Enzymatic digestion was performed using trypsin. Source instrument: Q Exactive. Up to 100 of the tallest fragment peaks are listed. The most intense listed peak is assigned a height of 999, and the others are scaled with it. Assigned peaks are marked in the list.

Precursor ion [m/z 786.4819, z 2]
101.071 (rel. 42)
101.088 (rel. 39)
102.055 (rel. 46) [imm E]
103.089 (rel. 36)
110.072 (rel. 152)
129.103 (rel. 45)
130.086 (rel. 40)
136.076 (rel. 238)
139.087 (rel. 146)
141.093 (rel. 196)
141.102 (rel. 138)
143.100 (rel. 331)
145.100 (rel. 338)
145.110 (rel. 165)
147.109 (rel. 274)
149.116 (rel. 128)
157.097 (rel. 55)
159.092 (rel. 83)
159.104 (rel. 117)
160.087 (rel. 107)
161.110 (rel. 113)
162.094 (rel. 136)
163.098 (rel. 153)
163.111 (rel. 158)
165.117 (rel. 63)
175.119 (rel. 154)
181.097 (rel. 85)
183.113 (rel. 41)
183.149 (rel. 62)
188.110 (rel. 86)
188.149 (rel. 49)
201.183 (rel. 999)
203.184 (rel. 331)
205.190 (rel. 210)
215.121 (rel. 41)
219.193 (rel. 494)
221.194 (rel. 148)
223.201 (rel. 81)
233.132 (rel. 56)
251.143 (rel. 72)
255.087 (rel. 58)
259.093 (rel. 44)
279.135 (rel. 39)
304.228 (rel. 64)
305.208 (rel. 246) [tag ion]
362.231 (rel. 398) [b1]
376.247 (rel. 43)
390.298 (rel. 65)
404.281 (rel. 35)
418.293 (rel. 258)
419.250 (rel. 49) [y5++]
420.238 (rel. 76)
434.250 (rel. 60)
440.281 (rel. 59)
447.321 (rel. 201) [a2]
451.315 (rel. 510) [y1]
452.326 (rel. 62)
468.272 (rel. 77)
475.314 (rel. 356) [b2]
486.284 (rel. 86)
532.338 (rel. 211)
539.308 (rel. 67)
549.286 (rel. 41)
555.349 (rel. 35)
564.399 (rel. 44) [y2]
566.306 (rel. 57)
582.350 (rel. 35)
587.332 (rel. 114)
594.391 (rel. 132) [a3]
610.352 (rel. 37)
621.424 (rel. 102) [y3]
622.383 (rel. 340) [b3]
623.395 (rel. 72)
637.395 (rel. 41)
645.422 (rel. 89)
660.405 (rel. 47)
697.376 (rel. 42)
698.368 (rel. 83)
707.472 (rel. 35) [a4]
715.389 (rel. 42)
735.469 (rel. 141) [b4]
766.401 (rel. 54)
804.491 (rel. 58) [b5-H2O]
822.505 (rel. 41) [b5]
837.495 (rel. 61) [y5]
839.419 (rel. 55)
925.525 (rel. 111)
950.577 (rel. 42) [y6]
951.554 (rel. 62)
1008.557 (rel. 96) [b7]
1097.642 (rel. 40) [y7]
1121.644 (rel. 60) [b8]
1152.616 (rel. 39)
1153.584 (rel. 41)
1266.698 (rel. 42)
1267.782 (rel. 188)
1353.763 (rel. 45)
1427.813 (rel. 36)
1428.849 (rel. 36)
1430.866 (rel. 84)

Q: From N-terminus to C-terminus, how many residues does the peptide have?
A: Residues: 9.

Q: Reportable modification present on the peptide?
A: Yes, it has an iTRAQ 8-plex tag on the N-terminus and an iTRAQ 8-plex tag on K9.

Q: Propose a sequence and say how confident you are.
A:
1. (+304.21)-GLFLSEGLK(+304.21): confident

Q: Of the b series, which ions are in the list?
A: b1, b2, b3, b4, b5, b7 and b8.